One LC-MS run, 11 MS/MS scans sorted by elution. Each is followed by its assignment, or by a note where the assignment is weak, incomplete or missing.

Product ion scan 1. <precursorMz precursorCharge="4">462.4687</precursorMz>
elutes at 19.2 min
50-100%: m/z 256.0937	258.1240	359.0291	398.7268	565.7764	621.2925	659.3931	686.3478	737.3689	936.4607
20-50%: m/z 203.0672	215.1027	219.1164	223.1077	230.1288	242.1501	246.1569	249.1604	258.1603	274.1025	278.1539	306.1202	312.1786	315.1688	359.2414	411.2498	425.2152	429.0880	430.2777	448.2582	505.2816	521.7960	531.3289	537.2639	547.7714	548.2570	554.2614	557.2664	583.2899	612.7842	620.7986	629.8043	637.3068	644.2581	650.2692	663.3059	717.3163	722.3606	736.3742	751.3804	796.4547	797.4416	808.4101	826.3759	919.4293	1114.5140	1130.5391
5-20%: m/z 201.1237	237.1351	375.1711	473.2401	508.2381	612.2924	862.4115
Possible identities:
#1 M(ox)VYISEYHAPNDVHR (65%)
Peak assignments: 219.1164 -> a2 | 312.1786 -> y2 | 411.2498 -> y3 | 473.2401 -> y8(2+) | 737.3689 -> y6 | 808.4101 -> y7

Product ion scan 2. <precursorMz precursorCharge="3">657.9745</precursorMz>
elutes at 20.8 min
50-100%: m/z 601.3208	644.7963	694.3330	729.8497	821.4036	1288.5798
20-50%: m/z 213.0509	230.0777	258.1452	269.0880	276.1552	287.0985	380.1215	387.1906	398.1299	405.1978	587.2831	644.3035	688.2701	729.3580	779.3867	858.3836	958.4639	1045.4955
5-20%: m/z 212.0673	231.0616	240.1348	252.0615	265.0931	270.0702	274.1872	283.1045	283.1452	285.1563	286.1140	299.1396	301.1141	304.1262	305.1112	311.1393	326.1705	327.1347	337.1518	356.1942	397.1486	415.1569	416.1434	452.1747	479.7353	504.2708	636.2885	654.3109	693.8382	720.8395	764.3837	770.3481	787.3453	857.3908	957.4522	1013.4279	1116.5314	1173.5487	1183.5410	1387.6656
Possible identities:
#1 NN(deam)GQVAVN(deam)GASHGYPVEEK (80%)
#2 N(deam)NGQVAVN(deam)GASHGYPVEEK (15%)
Same sequence; the site is what is uncertain.
Source protein: Apolipophorin (Q68YP1)
Peak assignments (best match): 212.0673 -> b2-18 | 213.0509 -> b2-17 | 230.0777 -> b2 | 258.1452 -> y2-18 | 269.0880 -> b3-18 | 270.0702 -> b3-17 | 276.1552 -> y2 | 285.1563 -> GQV internal | 287.0985 -> b3 | 301.1141 -> N(deam)GQ internal | 326.1705 -> PVE internal | 356.1942 -> GQVA internal | 387.1906 -> y3-18 | 397.1486 -> b4-18 | 398.1299 -> b4-17 | 405.1978 -> y3 | 415.1569 -> b4 | 479.7353 -> y8(2+) | 504.2708 -> y4 | 587.2831 -> y11(2+) | 601.3208 -> y5 | 636.2885 -> y12-17(2+) | 644.7963 -> y12(2+) | 694.3330 -> y13(2+) | 720.8395 -> y14-18(2+) | 729.8497 -> y14(2+) | 764.3837 -> y6 | 779.3867 -> y15(2+) | 821.4036 -> y7 | 958.4639 -> y8 | 1045.4955 -> y9 | 1116.5314 -> y10 | 1173.5487 -> y11 | 1288.5798 -> y12 | 1387.6656 -> y13

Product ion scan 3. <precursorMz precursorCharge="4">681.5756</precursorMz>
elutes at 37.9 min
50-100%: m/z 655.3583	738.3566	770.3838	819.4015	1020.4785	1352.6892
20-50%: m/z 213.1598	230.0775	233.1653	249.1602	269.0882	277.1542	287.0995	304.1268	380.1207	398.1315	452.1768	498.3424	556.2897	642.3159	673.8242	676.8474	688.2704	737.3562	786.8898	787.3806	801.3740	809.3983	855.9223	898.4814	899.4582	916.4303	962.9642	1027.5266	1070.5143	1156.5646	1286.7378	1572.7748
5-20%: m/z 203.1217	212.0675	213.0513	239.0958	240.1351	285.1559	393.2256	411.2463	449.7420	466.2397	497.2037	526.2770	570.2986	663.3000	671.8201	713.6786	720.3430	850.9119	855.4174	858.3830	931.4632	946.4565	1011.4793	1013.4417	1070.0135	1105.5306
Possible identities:
#1 NN(deam)GQVAVN(deam)GASHGYPVEEKDVYAFR (95%)
Elemental formula: C119H175N33O41; Source protein: Apolipophorin (Q68YP1)
Peak assignments: 212.0675 -> b2-18 | 213.0513 -> b2-17 | 230.0775 -> b2 | 269.0882 -> b3-18 | 285.1559 -> GQV internal | 287.0995 -> b3 | 393.2256 -> y3 | 398.1315 -> b4-17 | 449.7420 -> y7(2+) | 497.2037 -> b5-17 | 556.2897 -> y4 | 642.3159 -> y17(3+) | 655.3583 -> y5 | 676.8474 -> y11(2+) | 713.6786 -> y19(3+) | 737.3562 -> y20(3+) | 770.3838 -> y6 | 786.8898 -> y13(2+) | 801.3740 -> b23(3+) | 855.4174 -> y14(2+) | 855.9223 -> y14(2+) 13C | 898.4814 -> y7 | 962.9642 -> y17(2+) | 1011.4793 -> y18-18(2+) | 1020.4785 -> y18(2+) | 1027.5266 -> y8 | 1070.0135 -> y19(2+) | 1070.5143 -> y19(2+) 13C | 1105.5306 -> y20(2+) | 1156.5646 -> y9 | 1352.6892 -> y11 | 1572.7748 -> y13

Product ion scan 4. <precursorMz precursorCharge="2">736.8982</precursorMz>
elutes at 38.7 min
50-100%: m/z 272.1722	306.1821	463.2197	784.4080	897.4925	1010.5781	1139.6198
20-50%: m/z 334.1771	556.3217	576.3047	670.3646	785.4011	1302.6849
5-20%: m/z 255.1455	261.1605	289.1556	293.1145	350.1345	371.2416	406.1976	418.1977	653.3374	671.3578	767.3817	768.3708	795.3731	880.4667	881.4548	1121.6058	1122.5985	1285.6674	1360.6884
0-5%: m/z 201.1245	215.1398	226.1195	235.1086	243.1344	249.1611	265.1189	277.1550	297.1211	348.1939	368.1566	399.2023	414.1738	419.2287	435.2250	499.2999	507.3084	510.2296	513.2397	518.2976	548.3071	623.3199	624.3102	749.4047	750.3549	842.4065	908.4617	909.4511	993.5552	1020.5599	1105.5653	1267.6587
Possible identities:
#1 (cam)-IYELLNNGQVPR (90%)
Elemental formula: C65H105N19O20; Source protein: Arylphorin-like (LOC113516215, A0ABM3N0F0)
Peak assignments: 215.1398 -> EL-28 internal | 243.1344 -> EL internal | 255.1455 -> y2-17 | 265.1189 -> YE-28 internal | 272.1722 -> y2 | 293.1145 -> YE internal | 306.1821 -> a2 | 334.1771 -> b2 | 371.2416 -> y3 | 399.2023 -> LNNG internal | 406.1976 -> YEL internal | 414.1738 -> NNGQ internal | 435.2250 -> a3 | 463.2197 -> b3 | 499.2999 -> y4 | 548.3071 -> a4 | 556.3217 -> y5 | 576.3047 -> b4 | 653.3374 -> y6-17 | 670.3646 -> y6 | 767.3817 -> y7-17 | 784.4080 -> y7 | 880.4667 -> y8-17 | 897.4925 -> y8 | 993.5552 -> y9-17 | 1010.5781 -> y9 | 1121.6058 -> y10-18 | 1122.5985 -> y10-17 | 1139.6198 -> y10 | 1285.6674 -> y11-17 | 1302.6849 -> y11

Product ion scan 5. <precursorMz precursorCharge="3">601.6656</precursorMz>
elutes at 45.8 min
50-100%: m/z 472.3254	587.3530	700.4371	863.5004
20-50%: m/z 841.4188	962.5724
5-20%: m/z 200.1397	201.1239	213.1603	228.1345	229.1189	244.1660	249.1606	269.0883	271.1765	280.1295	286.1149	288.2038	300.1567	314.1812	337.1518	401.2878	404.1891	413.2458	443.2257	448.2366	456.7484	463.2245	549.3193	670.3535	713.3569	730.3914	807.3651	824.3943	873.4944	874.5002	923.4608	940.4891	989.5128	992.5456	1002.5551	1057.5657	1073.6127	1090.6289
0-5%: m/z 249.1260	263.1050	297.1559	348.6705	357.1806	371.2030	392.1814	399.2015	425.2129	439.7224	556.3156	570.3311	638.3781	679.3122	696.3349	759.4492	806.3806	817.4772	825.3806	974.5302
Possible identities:
#1 GNNLEK(cam)QVYLDALLR (85%)
Elemental formula: C79H131N23O25; Source protein: Apolipophorin isoform X1 (LOC113521068, A0A6J1X726)
Peak assignments: 200.1397 -> NL-28 internal | 201.1239 -> LD-28 internal | 228.1345 -> NL internal | 229.1189 -> LD internal | 269.0883 -> b3-17 | 271.1765 -> y2-17 | 286.1149 -> b3 | 288.2038 -> y2 | 300.1567 -> LDA internal | 314.1812 -> K(cam)Q internal | 348.6705 -> b6-17(2+) | 357.1806 -> b6(2+) | 371.2030 -> a4 | 392.1814 -> YLD internal | 399.2015 -> b4 | 401.2878 -> y3 | 425.2129 -> EK(cam)Q-18 internal | 443.2257 -> EK(cam)Q internal | 472.3254 -> y4 | 570.3311 -> y5-17 | 587.3530 -> y5 | 638.3781 -> y10(2+) | 696.3349 -> b6-17 | 700.4371 -> y6 | 713.3569 -> b6 | 759.4492 -> y12(2+) | 824.3943 -> b7-17 | 841.4188 -> b7 | 863.5004 -> y7 | 923.4608 -> b8-17 | 940.4891 -> b8 | 962.5724 -> y8 | 1073.6127 -> y9-17 | 1090.6289 -> y9

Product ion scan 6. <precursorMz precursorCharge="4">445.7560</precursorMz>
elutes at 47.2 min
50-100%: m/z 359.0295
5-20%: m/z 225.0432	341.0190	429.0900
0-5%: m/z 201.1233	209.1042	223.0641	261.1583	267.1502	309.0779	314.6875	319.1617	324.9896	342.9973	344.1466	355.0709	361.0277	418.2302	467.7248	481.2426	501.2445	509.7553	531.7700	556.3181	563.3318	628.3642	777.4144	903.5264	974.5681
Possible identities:
#1 IIDDIVHAFKPLVD(cam)K (35%)
#2 IIDDIVHAFKPLVDK(cam) (5%)
Same sequence; the site is what is uncertain.
Peak assignments (best match): 314.6875 -> y5(2+) | 319.1617 -> y2 | 418.2302 -> y3 | 556.3181 -> y9(2+) | 628.3642 -> y5 | 777.4144 -> y13(2+) | 903.5264 -> y7 | 974.5681 -> y8

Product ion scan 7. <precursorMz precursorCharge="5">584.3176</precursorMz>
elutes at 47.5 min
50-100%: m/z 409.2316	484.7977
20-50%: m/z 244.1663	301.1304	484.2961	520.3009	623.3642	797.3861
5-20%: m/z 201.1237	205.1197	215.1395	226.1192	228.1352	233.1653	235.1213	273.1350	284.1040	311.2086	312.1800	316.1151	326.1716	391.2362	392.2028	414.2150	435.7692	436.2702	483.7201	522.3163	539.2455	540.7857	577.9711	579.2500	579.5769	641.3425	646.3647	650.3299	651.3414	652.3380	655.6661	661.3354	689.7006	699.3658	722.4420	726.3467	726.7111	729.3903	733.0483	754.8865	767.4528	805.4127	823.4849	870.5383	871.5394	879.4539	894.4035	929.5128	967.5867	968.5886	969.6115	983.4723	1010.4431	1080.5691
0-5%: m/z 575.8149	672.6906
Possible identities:
#1 YHLNIYSHPELGK(cam)FPAGITVTLPHR (20%)
#2 YHLNIYSH(cam)PELGKFPAGITVTLPHR (10%)
#3 YHLNIYSHPE(cam)LGKFPAGITVTLPHR (5%)
Same sequence; the site is what is uncertain.
Peak assignments (best match): 205.1197 -> y3(2+) | 226.1192 -> PAG internal | 273.1350 -> a2 | 301.1304 -> b2 | 312.1800 -> y2 | 392.2028 -> y3-17 | 409.2316 -> y3 | 414.2150 -> b3 | 522.3163 -> y4 | 623.3642 -> y5 | 641.3425 -> b5 | 646.3647 -> y12-17(2+) | 661.3354 -> b17(3+) | 729.3903 -> PELGK(cam)F internal | 805.4127 -> b13(2+) | 823.4849 -> y7

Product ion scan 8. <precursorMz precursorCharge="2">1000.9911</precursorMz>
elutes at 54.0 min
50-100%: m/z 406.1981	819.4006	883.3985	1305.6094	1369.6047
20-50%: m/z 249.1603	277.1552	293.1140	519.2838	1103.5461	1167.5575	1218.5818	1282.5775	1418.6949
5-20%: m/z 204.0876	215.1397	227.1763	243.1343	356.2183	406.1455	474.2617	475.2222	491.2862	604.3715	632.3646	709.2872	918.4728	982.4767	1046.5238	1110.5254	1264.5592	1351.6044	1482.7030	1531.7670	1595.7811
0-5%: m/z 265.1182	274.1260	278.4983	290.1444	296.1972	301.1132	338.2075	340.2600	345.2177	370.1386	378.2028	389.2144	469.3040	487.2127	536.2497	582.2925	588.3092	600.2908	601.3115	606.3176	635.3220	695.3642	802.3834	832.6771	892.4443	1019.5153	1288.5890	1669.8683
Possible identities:
#1 IYELLSN(deam)GQVPSYM(ox)VDR (99%)
Elemental formula: C88H137N21O30S; Source protein: Arylphorin (LOC113516268, Q24995)
Peak assignments: 215.1397 -> EL-28 internal | 227.1763 -> LL internal | 243.1343 -> EL internal | 249.1603 -> a2 | 265.1182 -> YE-28 internal | 277.1552 -> b2 | 290.1444 -> y2 | 293.1140 -> YE internal | 301.1132 -> N(deam)GQ internal | 338.2075 -> ELL-18 internal | 356.2183 -> ELL internal | 378.2028 -> a3 | 389.2144 -> y3 | 406.1981 -> b3 | 491.2862 -> a4 | 519.2838 -> b4 | 536.2497 -> y4 | 604.3715 -> a5 | 632.3646 -> b5 | 709.2872 -> PSYM(ox)VD internal | 819.4006 -> y7-64 | 883.3985 -> y7 | 918.4728 -> y8-64 | 982.4767 -> y8 | 1019.5153 -> b9 | 1046.5238 -> y9-64 | 1103.5461 -> y10-64 | 1110.5254 -> y9 | 1167.5575 -> y10 | 1218.5818 -> y11-64 | 1264.5592 -> y11-18 | 1282.5775 -> y11 | 1305.6094 -> y12-64 | 1351.6044 -> y12-18 | 1369.6047 -> y12 | 1418.6949 -> y13-64 | 1482.7030 -> y13 | 1595.7811 -> y14

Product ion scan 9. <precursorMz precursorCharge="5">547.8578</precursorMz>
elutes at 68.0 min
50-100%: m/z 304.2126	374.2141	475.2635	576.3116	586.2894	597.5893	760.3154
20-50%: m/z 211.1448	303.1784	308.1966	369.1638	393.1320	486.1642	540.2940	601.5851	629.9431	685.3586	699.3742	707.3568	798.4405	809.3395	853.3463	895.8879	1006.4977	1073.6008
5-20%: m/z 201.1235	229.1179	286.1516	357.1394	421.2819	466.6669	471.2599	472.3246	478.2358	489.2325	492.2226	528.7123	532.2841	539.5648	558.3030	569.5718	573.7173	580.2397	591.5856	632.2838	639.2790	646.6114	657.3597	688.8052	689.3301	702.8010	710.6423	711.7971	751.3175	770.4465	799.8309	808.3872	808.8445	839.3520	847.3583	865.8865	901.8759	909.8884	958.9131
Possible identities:
#1 IPPIYDVFPSYFHNGEIYDDSPK with a sodium ion in place of a proton (+21.982 Da) (unlocalised) (40%)
Peak assignments: 211.1448 -> b2 | 308.1966 -> b3 | 421.2819 -> b4 | 580.2397 -> y10(2+) | 597.5893 -> y15(3+) | 646.6114 -> y16(3+) | 699.3742 -> b6 | 770.4465 -> a7 | 798.4405 -> b7 | 847.3583 -> y14(2+) | 895.8879 -> y15(2+)

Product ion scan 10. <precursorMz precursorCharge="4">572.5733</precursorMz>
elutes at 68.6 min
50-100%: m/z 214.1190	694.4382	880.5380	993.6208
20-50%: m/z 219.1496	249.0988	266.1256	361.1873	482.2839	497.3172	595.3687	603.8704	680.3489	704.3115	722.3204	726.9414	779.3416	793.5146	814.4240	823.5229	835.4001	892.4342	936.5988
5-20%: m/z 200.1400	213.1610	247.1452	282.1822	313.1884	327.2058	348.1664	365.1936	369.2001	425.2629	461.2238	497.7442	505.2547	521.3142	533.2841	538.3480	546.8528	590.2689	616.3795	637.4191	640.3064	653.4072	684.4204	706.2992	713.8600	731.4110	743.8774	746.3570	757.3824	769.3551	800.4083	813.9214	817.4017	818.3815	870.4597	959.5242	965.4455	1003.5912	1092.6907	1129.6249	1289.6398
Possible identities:
#1 QHVNENLFVNVLSVVILH(cam)R (75%)
Peak assignments: 213.1610 -> VL internal | 214.1190 -> VN internal | 219.1496 -> FV-28 internal | 247.1452 -> FV internal | 249.0988 -> b2-17 | 266.1256 -> b2 | 313.1884 -> VNV internal | 327.2058 -> NVL internal | 348.1664 -> b3-17 | 361.1873 -> FVN internal | 365.1936 -> b3 | 369.2001 -> y2 | 461.2238 -> b4-18 | 482.2839 -> y3 | 497.3172 -> y8(2+) | 546.8528 -> y9(2+) | 590.2689 -> b5-18 | 595.3687 -> y4 | 603.8704 -> y10(2+) | 653.4072 -> y11(2+) | 694.4382 -> y5 | 704.3115 -> b6-18 | 722.3204 -> b6 | 726.9414 -> y12(2+) | 817.4017 -> b7-18 | 818.3815 -> b7-17 | 835.4001 -> b7 | 880.5380 -> y7 | 965.4455 -> b8-17 | 993.6208 -> y8 | 1092.6907 -> y9

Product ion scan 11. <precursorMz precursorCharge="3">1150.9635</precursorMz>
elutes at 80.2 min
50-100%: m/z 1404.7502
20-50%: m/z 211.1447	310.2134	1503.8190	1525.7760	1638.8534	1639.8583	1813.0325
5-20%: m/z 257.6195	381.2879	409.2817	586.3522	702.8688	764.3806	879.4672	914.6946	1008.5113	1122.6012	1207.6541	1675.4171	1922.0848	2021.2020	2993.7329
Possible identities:
#1 VLGN(deam)SLVHESVAFNGIPLVVPSVLEQYQTALR (30%)
#2 VLGNSLVHESVAFN(deam)GIPLVVPSVLEQYQTALR (20%)
Same sequence; the site is what is uncertain.
Peak assignments (best match): 211.1447 -> IP internal | 310.2134 -> PLV internal | 409.2817 -> PLVV internal | 702.8688 -> y12(2+) | 879.4672 -> y7 | 1008.5113 -> y8 | 1122.6012 -> y20(2+) | 1207.6541 -> b12 | 1404.7502 -> y12 | 1503.8190 -> y13 | 1525.7760 -> b15 | 1638.8534 -> b16 | 1639.8583 -> b16 13C | 1813.0325 -> y16

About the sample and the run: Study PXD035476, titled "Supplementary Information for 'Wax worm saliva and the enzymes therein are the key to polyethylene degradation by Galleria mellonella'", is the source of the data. The analysed material came from Galleria mellonella. Saliva diluted in Tris-Cl/NaCl/DTT/glycerol buffer; tryptic peptides separated on Easy-nLC 1000 with PepMap C18 (15 cm), 60 min gradient; Q Exactive HF, data-dependent top-15 HCD, positive mode; Sequest/Proteome Discoverer search. Recorded for this sample: material: saliva; time: larva; medium: beeswax. Enzyme used for proteolysis: trypsin. Mass spectrometer used: Q Exactive HF.